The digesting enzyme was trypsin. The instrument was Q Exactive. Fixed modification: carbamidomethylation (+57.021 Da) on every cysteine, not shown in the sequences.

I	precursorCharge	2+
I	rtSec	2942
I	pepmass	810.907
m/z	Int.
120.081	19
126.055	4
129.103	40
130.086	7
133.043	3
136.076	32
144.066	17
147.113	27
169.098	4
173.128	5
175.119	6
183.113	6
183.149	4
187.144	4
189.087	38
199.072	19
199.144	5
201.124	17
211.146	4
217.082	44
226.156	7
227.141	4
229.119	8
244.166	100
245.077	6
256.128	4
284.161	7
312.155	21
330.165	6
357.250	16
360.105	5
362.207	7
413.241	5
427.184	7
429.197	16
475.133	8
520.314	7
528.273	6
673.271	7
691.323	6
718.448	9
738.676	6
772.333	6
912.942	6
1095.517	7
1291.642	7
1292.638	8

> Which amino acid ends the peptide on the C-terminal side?
Lysine [K].

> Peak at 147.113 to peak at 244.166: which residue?
The observed gap, 97.053, agrees with the residue mass of proline (P), 97.053.

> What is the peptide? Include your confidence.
{"DTLDEDDVVVYIPK": "99%"}

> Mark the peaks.
mz,ion
147.113,y1
244.166,y2
357.250,y3
520.314,y4
718.448,y6
1291.642,y11
217.082,b2
330.165,b3
129.103,y1-H2O
130.086,y1-NH3
226.156,y2-H2O
227.141,y2-NH3
199.072,b2-H2O
312.155,b3-H2O
427.184,b4-H2O
189.087,a2
183.149,int. IP-CO
199.144,int. VV
201.124,int. LD-CO
211.146,int. IP
229.119,int. LD
245.077,int. DE
360.105,int. DED
362.207,int. VVY
413.241,int. DVVV
429.197,int. DDVV
475.133,int. DEDD
136.076,imm(Y)
1292.638,y11 isotope

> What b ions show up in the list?
b2 and b3.